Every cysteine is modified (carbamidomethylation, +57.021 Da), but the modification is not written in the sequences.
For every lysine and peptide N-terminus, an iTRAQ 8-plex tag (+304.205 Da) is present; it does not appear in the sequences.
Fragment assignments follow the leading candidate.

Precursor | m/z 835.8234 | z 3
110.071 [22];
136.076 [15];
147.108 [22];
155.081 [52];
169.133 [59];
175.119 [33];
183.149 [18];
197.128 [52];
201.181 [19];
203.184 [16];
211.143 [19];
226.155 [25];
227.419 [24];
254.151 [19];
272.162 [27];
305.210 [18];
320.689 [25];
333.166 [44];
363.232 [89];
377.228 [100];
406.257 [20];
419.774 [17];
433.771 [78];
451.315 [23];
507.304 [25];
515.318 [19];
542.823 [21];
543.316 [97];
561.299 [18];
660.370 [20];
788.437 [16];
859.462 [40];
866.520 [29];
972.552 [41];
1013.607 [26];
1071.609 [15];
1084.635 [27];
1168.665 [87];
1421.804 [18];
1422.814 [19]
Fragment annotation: 175.12 (y1 +R); 561.30 (y5); 660.37 (y6 +V); 788.44 (y7 +Q); 859.46 (y8 +A); 972.55 (y9 +I); 1071.61 (y10 +V); 1168.67 (y11 +P); 1421.80 (y14 +PGV); 406.26 (b1 +T); 543.32 (b2 +H); 272.16 (b2^2); 320.69 (b3^2 +P); 377.23 (b4^2 +L); 866.52 (b5 +L); 433.77 (b5^2); 1013.61 (b6 +F); 507.30 (b6^2); 1084.64 (b7 +A); 542.82 (b7^2); 515.32 (a2); 155.08 (internal-PG); 169.13 (internal-VP-CO); 183.15 (internal-PL-CO); 197.13 (internal-VP); 211.14 (internal-PL); 254.15 (internal-PGV); 110.07 (H immonium); 305.21 (cleaved tag); 1422.81 (y14 M+1)
Match: THPLLFAPGVPVIAQVVGTER
P(correct): 0.99
Molecular formula: C109[13C]7H189N30[15N]O30; Mass error: +2.5 ppm; Explained intensity: 78%; Bond coverage: 15 of 20; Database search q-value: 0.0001; Protein: Phospholipase (PLD2, A0A452FI82); Measured neutral mass: 2504.448 Da; Order taken from the database: P8-V10, V17-E20

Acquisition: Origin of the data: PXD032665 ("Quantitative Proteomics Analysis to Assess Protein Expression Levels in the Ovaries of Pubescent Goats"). The sample derives from Capra hircus. Experimental condition: strain: Anhui white goat; material: ovary; itraq mix: prepubertal and pubertal ovaries. Digestion protease: trypsin. Acquired on Q Exactive HF.